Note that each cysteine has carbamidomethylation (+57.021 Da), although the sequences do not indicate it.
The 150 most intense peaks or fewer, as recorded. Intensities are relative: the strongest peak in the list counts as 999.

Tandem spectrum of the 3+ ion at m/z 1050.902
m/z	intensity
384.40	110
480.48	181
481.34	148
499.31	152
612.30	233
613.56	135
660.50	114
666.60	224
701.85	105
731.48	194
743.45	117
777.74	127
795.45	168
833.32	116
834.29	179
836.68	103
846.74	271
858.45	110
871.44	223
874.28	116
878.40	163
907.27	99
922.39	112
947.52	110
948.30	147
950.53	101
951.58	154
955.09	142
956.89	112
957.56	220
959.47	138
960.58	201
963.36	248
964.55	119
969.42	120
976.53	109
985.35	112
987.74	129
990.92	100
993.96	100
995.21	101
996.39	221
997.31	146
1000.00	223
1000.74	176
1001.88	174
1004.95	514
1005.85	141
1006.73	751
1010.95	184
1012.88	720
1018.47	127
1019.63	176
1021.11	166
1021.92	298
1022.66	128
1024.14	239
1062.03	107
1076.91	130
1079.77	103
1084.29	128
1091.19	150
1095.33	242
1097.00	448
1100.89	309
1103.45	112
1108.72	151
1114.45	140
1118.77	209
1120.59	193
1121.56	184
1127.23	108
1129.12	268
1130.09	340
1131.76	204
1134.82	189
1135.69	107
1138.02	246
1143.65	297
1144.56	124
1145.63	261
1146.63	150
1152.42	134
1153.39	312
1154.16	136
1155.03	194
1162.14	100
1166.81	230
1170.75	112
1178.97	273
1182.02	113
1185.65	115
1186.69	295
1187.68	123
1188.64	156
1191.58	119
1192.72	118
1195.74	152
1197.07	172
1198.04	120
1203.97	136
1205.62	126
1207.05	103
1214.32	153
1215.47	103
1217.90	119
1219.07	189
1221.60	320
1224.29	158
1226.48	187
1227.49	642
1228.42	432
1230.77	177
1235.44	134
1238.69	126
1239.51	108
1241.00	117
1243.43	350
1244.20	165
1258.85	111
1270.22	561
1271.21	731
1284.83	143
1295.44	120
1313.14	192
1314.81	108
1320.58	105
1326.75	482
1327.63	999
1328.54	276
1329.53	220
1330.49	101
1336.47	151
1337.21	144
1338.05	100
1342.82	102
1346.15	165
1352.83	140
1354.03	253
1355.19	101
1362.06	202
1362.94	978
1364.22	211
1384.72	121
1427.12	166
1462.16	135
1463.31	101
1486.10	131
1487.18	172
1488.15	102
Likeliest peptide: DIAKALSFLALNNNPKLTGQFVEWKSFV
ID confidence: 0.99
Bonds covered: 13 of 27
Neutral mass: 3149.684 Da
Order not shown by the fragments: I2-A5, S7-F8, A10-L11, P15-L17, T18-F21, K25-V28
Peak annotations: 1327.63 is y11; 1012.88 is y27+++; 1270.22 is y22++; 1004.95 is y17++; 1326.75 is y23++; 1097.00 is y19++; 1243.43 is b23++; 1153.39 is y20++; 1143.65 is b11; 1328.54 is y11 iso1; 1129.12 is b21++; 612.30 is b6; 795.45 is y6; 499.31 is b5; 1336.47 is b24++; 959.47 is b9; 1144.56 is b11 iso1; 743.45 is b14++; 947.52 is y16++

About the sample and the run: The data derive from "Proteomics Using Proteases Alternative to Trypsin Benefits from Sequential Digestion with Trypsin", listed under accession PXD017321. Species sampled: Schizosaccharomyces pombe OY26. The sample: strain: oy26; material: whole cell lysate; extract: in-gel digest with AspN. The proteins underwent Asp-N digestion. Precursors were fragmented using CID; instrument: LTQ Orbitrap Elite. Fragment tolerance: 0.5 m/z.